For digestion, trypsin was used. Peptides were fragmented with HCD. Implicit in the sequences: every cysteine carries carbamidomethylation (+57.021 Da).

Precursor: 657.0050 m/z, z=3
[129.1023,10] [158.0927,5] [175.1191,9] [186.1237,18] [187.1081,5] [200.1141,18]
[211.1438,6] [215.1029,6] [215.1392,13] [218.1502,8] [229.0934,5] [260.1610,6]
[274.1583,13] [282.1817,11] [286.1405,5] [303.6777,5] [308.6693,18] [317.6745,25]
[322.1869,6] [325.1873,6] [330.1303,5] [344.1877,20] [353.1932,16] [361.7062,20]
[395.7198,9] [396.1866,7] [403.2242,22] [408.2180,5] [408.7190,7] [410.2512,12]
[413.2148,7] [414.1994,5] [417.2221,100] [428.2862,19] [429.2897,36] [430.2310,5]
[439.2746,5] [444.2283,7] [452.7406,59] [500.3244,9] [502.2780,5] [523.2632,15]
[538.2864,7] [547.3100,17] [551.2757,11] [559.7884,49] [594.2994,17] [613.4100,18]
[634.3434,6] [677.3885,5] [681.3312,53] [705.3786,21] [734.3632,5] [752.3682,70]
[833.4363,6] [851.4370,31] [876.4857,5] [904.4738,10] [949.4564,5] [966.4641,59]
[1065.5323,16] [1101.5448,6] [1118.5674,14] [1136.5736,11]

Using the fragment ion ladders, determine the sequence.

The neutral mass calculated from the precursor m/z 657.0050 and charge 3+ is 1967.993 Da.

The y ions, taken from the C-terminus, build up from water plus a proton (19.018):
y1 175.1191: +156.1013 = R
y2 322.1869: +147.0678 = F
y4 523.2632: +201.0763 = perhaps N + S (order unknown)
y5 594.2994: +71.0362 = A
y6 681.3312: +87.0318 = S
y7 752.3682: +71.0370 = A
y8 851.4370: +99.0688 = V
y9 966.4641: +115.0271 = D
y10 1065.5323: +99.0682 = V
y11 1136.5736: +71.0413 = A
MH+ exceeds the last y ion by 832.43, corresponding to an open gap

Take a proton (1.007) as the start and read the b series from the N-terminus:
b? 200.1141: +199.1068 = perhaps A + Q (order unknown)
b? 410.2512: +210.1371 = perhaps L/I + P (order unknown)
b? 547.3100: +137.0588 = H
b? 634.3434: +87.0334 = S
b? 705.3786: +71.0352 = A
b? 833.4363: +128.0577 = Q
b? 904.4738: +71.0375 = A
b? 1118.5674: +214.0936 = perhaps D + V (order unknown)

That gives <199.1068><210.1371>HSAQAVDVASA<201.0763>FR; these steps do not settle the rest.

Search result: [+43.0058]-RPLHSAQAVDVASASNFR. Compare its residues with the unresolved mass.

[+43.0058]-R weighs 199.107, for the gap of 199.1068.
PL weighs 210.137, for the gap of 210.1371.
SN weighs 201.075, for the gap of 201.0763.
The peptide's calculated mass is 1967.993 Da.

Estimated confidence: 99%
Assigned peaks: 158.09 -> y1-NH3+; 175.12 -> y1+; 187.11 -> int. VD-CO; 200.11 -> b1+; 211.14 -> int. PL; 215.10 -> int. VD; 274.16 -> b4++; 286.14 -> int. AVD; 308.67 -> b5-H2O++; 317.67 -> b5++; 322.19 -> y2+; 344.19 -> b6-H2O++; 353.19 -> b6++; 408.22 -> b7-H2O++; 410.25 -> b3+; 414.20 -> int. QAVD; 417.22 -> b7++; 444.23 -> b8-NH3++; 452.74 -> b8++; 502.28 -> b9++; 523.26 -> y4+; 547.31 -> b4+; 551.28 -> b10-NH3++; 559.79 -> b10++; 594.30 -> y5+; 634.34 -> b5+; 677.39 -> a6+; 681.33 -> y6+; 705.38 -> b6+; 734.36 -> y7-H2O+; 752.37 -> y7+; 833.44 -> b7+; 851.44 -> y8+; 876.49 -> a8+; 904.47 -> b8+; 966.46 -> y9+; 1065.53 -> y10+; 1101.54 -> b10-NH3+; 1118.57 -> b10+; 1136.57 -> y11+